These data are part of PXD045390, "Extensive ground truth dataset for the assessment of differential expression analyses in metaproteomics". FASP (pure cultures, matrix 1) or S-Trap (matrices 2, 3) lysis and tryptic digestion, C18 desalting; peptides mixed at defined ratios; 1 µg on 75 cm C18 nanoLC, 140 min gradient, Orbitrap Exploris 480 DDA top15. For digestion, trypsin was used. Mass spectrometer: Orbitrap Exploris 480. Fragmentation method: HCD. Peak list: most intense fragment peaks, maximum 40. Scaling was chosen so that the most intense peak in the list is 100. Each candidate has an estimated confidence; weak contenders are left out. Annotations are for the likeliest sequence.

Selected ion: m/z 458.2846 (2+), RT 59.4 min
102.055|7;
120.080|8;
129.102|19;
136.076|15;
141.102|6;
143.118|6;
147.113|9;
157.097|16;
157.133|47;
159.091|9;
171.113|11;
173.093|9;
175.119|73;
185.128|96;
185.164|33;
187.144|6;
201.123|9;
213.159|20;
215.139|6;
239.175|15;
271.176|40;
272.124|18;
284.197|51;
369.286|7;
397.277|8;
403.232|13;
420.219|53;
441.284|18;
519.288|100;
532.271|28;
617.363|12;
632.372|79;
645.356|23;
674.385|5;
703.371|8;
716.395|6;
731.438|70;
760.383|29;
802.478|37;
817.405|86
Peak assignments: 175.119 [y1 +R], 420.219 [y4 +GST], 519.288 [y5 +V], 632.372 [y6 +I], 731.438 [y7 +V], 802.478 [y8 +A], 185.128 [b2 +IA], 284.197 [b3 +V], 397.277 [b4 +I], 157.133 [a2], 369.286 [a4], 143.118 [int(AV-CO)], 171.113 [int(AV)], 185.164 [int(VI-CO)], 213.159 [int(VI)]
Best match: IAVIVGSTR
Confidence: very high
Also possible: none found
Theoretical neutral mass: 914.5549 Da
Mass error: -0.3 ppm
Explained intensity: 62%
Bond coverage: 6 of 8
Observed mass: 914.555 Da
Another precursor seems to contribute: VGDLELDR (2+), giving 157.097 [b2], 272.124 [b3], 403.232 [y3], 532.271 [y4], 645.356 [y5], 760.383 [y6], 817.405 [y7]